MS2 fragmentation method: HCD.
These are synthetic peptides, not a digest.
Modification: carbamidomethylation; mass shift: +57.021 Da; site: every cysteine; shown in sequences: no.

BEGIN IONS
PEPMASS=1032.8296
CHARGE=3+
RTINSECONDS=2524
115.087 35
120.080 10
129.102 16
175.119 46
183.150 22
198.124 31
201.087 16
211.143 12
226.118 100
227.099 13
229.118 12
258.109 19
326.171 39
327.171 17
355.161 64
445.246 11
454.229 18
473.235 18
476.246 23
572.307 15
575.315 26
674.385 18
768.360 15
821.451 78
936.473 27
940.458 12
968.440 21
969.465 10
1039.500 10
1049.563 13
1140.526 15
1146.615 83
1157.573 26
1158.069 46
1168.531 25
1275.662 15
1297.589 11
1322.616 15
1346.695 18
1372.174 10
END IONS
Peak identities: 120.080 -> immonium F | 175.119 -> y1 | 183.150 -> int(PL-CO) | 198.124 -> a2 | 201.087 -> int(EA) | 211.143 -> int(PL) | 226.118 -> b2 | 229.118 -> int(EV) | 258.109 -> int(QE) | 326.171 -> int(PLD) | 355.161 -> b3 | 454.229 -> b4 | 476.246 -> y4 | 572.307 -> int(PLDFV) | 575.315 -> y5 | 674.385 -> y6 | 821.451 -> y7 | 936.473 -> y8 | 1049.563 -> y9 | 1146.615 -> y10 | 1157.573 -> y22++ | 1158.069 -> y22++ 13C | 1275.662 -> y11 | 1346.695 -> y12
Possible identities:
#1 PQEVEAEPRSGSGPEAEAEPLDFVVATER: 99%
Modified residues: none
Formula: C132H206N36O50
Monoisotopic mass: 3095.4684 Da
Error: -0.4 ppm
Intensity explained: 75%
Bond coverage: 14 of 28
Observed mass: 3095.467 Da
Order not shown by the fragments: P1-Q2, E5-E7, P8-E17, A26-E28